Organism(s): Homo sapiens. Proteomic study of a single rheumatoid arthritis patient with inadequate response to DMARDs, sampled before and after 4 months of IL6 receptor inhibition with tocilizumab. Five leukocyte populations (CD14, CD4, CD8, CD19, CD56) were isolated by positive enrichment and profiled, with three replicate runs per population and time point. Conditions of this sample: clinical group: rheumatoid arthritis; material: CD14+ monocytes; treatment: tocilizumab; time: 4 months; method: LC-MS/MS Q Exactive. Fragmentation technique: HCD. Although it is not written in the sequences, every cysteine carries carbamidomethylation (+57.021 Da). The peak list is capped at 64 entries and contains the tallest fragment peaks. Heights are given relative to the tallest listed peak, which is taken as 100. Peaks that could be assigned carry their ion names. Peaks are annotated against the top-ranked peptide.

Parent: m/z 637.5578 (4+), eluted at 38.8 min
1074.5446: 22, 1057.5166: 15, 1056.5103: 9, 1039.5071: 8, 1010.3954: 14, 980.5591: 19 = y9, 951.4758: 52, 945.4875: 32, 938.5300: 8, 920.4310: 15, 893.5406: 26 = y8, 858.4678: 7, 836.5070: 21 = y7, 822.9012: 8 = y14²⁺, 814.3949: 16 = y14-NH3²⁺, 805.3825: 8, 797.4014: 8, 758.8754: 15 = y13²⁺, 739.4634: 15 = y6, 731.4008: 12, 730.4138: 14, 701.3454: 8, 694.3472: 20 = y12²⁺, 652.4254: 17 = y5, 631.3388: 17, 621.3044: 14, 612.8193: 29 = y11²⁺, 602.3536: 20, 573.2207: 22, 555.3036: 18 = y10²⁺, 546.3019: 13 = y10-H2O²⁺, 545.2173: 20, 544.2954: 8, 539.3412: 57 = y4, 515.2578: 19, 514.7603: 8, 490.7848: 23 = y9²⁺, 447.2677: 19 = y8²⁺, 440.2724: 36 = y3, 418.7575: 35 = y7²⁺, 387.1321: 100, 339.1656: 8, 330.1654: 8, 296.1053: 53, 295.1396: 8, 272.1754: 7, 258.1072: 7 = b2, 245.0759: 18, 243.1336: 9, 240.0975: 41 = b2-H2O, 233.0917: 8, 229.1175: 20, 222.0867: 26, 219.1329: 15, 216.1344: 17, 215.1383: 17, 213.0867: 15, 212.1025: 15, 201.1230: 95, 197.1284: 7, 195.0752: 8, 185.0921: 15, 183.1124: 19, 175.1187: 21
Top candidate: Q(deam)QMWISKQEYDESGPSIVHRK (60%) / QQ(deam)MWISKQEYDESGPSIVHRK (30%)
These differ only in where the modification sits.
Measured neutral mass: 2546.202 Da